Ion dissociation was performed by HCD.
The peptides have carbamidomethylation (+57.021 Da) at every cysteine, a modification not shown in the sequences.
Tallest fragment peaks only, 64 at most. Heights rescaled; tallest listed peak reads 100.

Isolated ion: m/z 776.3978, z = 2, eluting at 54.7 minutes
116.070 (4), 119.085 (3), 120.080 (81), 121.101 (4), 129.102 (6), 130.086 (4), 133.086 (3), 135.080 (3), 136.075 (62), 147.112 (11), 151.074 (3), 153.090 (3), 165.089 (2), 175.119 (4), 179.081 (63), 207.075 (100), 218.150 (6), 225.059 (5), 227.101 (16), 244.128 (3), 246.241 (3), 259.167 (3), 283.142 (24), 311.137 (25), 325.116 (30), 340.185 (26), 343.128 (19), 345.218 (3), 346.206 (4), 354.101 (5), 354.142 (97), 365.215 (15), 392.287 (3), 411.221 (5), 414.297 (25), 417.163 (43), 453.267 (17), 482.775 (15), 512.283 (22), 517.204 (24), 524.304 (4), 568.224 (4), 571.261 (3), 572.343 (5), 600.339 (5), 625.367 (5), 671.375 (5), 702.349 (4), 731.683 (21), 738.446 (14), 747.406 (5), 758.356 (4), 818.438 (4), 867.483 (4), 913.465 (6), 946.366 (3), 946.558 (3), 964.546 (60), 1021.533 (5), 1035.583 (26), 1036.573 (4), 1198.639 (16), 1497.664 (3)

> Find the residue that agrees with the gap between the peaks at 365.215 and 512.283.
Peak-to-peak difference 147.068; matches phenylalanine (F), residue mass 147.068.

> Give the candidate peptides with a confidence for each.
[+43.0058]-YFYAPELLFFAK
Confidence: 99%
Alternatives: nothing close

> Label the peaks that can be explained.
mz,ion
120.080,imm F
129.102,y1-H2O
130.086,y1-NH3
136.075,imm Y
147.112,y1
179.081,a1
207.075,b1
218.150,y2
227.101,PE internal
283.142,FY-CO internal
311.137,FY internal
340.185,PEL internal
354.142,b2
365.215,y3
411.221,APEL internal
453.267,PELL internal
482.775,y8++
512.283,y4
517.204,b3
600.339,PELLF internal
625.367,y5
738.446,y6
747.406,PELLFF internal
867.483,y7
964.546,y8
1035.583,y9
1198.639,y10

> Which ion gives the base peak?
mz=207.075; ion=b1; description=the first residue (Y), charge 1+

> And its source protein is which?
Albumin (ALB, P02768), residues 172 to 183.